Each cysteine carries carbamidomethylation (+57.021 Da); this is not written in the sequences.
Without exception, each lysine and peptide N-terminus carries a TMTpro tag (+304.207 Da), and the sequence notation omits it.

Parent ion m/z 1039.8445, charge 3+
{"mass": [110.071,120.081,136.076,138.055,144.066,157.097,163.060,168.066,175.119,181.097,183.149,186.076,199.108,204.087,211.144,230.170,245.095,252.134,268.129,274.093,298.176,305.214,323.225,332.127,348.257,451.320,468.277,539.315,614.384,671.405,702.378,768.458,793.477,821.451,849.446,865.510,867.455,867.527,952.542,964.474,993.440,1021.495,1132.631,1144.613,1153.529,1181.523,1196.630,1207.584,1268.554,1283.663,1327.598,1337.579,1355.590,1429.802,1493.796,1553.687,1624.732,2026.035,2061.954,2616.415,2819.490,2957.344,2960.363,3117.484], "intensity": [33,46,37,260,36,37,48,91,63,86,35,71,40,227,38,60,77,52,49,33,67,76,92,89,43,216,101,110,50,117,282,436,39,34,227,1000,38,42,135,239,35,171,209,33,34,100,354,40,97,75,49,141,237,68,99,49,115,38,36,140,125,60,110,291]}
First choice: YAYFN(deam)GCSSPTAPLSPM(ox)SPPGYK (confidence 0.75); or YAYFN(deam)GCSSPTAPLSP(ox)MSPPGYK (confidence 0.20)
Source protein: Gap junction alpha-1 protein (Gja1, P08050)
Location: 265-287
Organism: Rattus norvegicus
Labelled peaks for the leading candidate: 120.081 -> F immonium | 136.076 -> Y immonium | 181.097 -> internal-PT-H2O | 183.149 -> internal-PL-CO | 199.108 -> internal-PT | 211.144 -> internal-PL | 245.095 -> internal-PM(ox) | 252.134 -> internal-PPG | 298.176 -> internal-PLS | 305.214 -> tag ion | 332.127 -> internal-SPM(ox) | 451.320 -> y1 | 468.277 -> b1 | 539.315 -> b2 | 614.384 -> y2 | 671.405 -> y3 | 702.378 -> b3 | 768.458 -> y4 | 821.451 -> a4 | 849.446 -> b4 | 865.510 -> y5 | 952.542 -> y6 | 964.474 -> b5 | 1021.495 -> b6 | 1132.631 -> y8-CH4SO | 1153.529 -> a7 | 1181.523 -> b7 | 1196.630 -> y8 | 1268.554 -> b8 | 1283.663 -> y9 | 1327.598 -> a9 | 1337.579 -> b9-H2O | 1355.590 -> b9 | 1429.802 -> y11-CH4SO | 1493.796 -> y11 | 1553.687 -> b11 | 1624.732 -> b12

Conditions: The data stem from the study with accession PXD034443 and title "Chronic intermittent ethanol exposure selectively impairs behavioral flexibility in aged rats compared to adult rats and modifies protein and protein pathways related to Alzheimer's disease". The sample was sourced from Rattus norvegicus. For digestion, trypsin was used. Spectrometer: Q Exactive HF.